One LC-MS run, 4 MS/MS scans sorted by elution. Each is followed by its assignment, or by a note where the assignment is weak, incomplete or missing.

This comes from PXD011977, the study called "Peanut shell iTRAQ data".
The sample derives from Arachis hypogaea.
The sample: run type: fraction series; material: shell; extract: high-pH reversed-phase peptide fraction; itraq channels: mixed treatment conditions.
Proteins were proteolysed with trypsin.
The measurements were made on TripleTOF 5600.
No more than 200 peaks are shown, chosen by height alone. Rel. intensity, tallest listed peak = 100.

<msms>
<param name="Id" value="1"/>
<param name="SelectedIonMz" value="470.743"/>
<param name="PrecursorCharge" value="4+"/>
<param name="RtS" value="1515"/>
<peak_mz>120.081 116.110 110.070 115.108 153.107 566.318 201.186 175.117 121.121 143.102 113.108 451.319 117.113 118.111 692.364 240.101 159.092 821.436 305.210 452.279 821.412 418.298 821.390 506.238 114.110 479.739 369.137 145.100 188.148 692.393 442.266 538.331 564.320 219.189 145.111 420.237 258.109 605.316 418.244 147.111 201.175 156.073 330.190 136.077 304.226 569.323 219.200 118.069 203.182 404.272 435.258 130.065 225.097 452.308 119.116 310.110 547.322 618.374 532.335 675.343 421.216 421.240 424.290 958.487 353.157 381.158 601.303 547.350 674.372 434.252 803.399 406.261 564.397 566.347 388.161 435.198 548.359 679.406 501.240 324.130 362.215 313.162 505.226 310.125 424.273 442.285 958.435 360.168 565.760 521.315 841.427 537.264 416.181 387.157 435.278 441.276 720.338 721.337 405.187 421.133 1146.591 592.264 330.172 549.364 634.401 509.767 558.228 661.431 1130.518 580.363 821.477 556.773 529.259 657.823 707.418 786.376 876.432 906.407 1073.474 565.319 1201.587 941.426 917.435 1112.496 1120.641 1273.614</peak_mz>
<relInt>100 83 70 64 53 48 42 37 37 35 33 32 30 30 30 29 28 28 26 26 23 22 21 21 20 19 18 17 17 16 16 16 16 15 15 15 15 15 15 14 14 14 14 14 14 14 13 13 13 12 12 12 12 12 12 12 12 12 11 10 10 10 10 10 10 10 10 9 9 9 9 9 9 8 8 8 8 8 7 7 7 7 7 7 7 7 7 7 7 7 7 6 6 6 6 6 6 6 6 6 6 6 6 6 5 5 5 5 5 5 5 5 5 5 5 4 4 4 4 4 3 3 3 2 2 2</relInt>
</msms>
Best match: (+304.21)-FNLAGN(+0.98)HEQEFLR
Match confidence: secure, 98%
Fragment ions: 175.117 is y(1), 435.278 is y(3), 564.320 is y(4), 692.364 is y(5), 821.412 is y(6), 958.487 is y(7), 479.739 is y(7)^2+, 537.264 is y(8)^2+, 1130.518 is y(9), 565.760 is y(9)^2+, 657.823 is y(11)^2+, 452.279 is b(1), 566.318 is b(2), 679.406 is b(3), 418.244 is y(3)-NH3, 674.372 is y(5)-H2O, 675.343 is y(5)-NH3, 803.399 is y(6)-H2O, 941.426 is y(7)-NH3, 1112.496 is y(9)-H2O, 424.290 is a(1), 538.331 is a(2), 110.070 is Imm-H, 305.210 is tag ion, 113.108 is tag reporter, 114.110 is tag reporter, 115.108 is tag reporter, 116.110 is tag reporter, 117.113 is tag reporter, 118.111 is tag reporter, 119.116 is tag reporter, 121.121 is tag reporter, 565.319 is y(4) isotope

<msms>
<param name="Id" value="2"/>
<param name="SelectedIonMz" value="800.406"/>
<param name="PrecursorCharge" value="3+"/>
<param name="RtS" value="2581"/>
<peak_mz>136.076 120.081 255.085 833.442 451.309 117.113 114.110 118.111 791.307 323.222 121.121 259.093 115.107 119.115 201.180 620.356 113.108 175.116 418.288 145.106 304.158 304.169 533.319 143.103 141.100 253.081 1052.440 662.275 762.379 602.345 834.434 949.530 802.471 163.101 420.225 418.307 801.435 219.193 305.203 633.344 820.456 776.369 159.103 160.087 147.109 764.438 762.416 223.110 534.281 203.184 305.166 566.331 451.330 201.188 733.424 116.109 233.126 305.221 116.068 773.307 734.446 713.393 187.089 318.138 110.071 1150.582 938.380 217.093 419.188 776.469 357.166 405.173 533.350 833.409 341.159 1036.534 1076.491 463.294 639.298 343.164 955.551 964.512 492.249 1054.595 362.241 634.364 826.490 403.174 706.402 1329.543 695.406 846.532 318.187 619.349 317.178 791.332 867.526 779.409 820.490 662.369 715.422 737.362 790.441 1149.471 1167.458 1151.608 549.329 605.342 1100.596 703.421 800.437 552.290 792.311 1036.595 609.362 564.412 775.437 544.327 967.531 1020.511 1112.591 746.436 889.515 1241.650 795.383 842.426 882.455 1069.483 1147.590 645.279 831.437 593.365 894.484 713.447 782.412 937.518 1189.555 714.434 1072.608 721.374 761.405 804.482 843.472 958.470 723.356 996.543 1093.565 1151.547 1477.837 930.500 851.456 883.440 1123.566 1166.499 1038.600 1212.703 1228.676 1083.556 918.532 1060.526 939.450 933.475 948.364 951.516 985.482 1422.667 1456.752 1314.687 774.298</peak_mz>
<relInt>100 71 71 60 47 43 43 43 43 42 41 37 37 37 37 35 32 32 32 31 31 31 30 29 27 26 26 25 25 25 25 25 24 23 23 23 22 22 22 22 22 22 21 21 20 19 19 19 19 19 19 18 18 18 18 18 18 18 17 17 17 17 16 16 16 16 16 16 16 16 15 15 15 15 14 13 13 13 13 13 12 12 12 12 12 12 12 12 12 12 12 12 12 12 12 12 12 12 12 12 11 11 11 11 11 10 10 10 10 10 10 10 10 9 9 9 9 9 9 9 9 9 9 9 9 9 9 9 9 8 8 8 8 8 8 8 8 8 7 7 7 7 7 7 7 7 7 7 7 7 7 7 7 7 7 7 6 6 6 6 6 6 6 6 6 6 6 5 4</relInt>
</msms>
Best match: (+304.21)-DNVEAPYGYMELFDK(+304.21)
Match confidence: favoured, 80%
Fragment ions: 451.309 is y(1), 826.490 is y(4), 955.551 is y(5), 933.475 is y(13)^2+, 534.281 is b(2), 633.344 is b(3), 762.379 is b(4), 833.442 is b(5), 1150.582 is b(8), 549.329 is y(2)-NH3, 695.406 is y(3)-H2O, 937.518 is y(5)-H2O, 605.342 is a(3), 136.076 is Imm-Y, 113.108 is tag reporter, 114.110 is tag reporter, 115.107 is tag reporter, 116.109 is tag reporter, 117.113 is tag reporter, 118.111 is tag reporter, 119.115 is tag reporter, 121.121 is tag reporter

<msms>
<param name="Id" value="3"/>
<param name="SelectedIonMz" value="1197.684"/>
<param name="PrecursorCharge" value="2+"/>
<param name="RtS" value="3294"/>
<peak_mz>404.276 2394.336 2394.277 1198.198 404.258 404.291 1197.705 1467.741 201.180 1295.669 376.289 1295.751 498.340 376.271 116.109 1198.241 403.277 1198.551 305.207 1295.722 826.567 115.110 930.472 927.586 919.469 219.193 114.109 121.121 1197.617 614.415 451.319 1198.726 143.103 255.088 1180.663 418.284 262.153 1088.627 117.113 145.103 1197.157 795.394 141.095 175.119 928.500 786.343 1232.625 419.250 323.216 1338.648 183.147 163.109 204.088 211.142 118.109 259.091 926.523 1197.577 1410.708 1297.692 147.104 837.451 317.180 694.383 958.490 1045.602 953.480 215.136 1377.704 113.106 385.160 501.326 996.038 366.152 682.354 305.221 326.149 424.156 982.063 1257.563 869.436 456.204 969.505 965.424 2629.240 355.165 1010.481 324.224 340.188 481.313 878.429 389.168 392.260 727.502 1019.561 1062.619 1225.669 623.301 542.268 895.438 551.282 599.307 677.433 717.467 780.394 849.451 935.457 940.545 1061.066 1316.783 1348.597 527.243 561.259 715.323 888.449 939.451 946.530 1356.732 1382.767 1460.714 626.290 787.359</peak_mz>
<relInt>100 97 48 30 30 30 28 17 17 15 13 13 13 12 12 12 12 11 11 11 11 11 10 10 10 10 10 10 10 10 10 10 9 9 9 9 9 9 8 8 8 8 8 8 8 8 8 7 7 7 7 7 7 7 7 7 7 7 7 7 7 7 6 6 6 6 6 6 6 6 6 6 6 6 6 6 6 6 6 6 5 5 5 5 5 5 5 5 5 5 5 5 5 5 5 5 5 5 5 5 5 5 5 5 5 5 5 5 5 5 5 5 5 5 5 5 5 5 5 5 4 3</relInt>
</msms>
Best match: (+304.21)-VPIIVTGN(+0.98)DFSTLYAPLIR
Match confidence: probable, 90%
Fragment ions: 175.119 is y(1), 498.340 is y(4), 1180.663 is y(10), 1295.722 is y(11), 1410.708 is y(12), 1467.741 is y(13), 996.038 is y(18)^2+, 404.276 is b(1), 501.326 is b(2), 614.415 is b(3), 727.502 is b(4), 826.567 is b(5), 481.313 is y(4)-NH3, 376.289 is a(1), 2394.336 is parent, 324.224 is int. PII, 113.106 is tag reporter, 114.109 is tag reporter, 115.110 is tag reporter, 116.109 is tag reporter, 117.113 is tag reporter, 118.109 is tag reporter, 121.121 is tag reporter

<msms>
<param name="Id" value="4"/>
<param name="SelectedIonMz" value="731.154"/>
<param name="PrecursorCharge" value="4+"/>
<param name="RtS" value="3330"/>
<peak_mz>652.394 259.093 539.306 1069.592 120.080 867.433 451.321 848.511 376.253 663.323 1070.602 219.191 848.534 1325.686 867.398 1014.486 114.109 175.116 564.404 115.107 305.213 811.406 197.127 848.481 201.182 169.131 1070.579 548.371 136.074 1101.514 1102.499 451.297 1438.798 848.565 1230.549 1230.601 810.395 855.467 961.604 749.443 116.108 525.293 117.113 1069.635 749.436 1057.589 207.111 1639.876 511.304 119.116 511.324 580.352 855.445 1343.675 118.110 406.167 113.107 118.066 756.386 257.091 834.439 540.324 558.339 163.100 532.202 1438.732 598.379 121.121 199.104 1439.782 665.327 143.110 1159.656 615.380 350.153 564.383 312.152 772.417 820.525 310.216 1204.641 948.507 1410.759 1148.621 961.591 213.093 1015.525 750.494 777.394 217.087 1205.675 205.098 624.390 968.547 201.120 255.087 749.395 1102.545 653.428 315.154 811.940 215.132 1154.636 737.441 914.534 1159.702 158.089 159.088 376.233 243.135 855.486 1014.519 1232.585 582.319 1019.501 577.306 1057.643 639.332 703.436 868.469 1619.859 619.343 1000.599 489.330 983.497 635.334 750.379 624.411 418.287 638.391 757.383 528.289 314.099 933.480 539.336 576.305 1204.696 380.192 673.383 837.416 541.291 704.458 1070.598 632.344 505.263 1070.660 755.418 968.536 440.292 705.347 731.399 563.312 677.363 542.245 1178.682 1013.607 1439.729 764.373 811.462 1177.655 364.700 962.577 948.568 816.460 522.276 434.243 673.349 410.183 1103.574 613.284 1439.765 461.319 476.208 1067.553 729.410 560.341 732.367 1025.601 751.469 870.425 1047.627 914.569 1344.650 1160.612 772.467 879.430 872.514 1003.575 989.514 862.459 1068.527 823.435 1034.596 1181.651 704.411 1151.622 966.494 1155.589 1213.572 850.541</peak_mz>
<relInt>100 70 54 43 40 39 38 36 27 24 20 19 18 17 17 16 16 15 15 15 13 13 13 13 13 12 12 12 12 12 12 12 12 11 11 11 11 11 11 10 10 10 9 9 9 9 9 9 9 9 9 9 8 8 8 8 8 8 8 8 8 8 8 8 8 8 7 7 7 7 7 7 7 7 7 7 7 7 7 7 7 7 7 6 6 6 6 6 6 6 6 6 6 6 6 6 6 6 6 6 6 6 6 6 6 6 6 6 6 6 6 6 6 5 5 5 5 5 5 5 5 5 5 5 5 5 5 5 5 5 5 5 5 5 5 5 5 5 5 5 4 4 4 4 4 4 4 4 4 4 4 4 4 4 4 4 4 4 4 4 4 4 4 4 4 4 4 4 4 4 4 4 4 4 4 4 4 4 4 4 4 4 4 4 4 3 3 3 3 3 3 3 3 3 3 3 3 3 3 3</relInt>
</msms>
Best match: (+304.21)-EAGGHVIGQDGLISLVPTVVDLVGNR as its M+2 isotope
Match confidence: outside chance, 30%
Other possibilities: (+304.21)-EAGGHVIGQ(+0.98)DGLISLVPTVVDLVGNR as its M+1 isotope [outside chance, 10%]
The 1 Da shift has two readings: isotope or deamidation.
Fragment ions under the best match: 175.116 is y(1), 558.339 is y(5), 673.349 is y(6), 772.417 is y(7), 1069.592 is y(10), 434.243 is b(1), 756.386 is b(5), 855.467 is b(6), 968.547 is b(7), 577.306 is b(9)^2+, 1325.686 is b(11), 1438.732 is b(12), 1181.651 is b(21)^2+, 158.089 is y(1)-NH3, 1151.622 is y(11)-NH3, 811.406 is b(14)-NH3^2+, 1410.759 is a(12), 305.213 is tag ion, 113.107 is tag reporter, 114.109 is tag reporter, 115.107 is tag reporter, 116.108 is tag reporter, 117.113 is tag reporter, 118.110 is tag reporter, 119.116 is tag reporter, 121.121 is tag reporter, 1070.598 is y(10) isotope, 1439.729 is b(12) isotope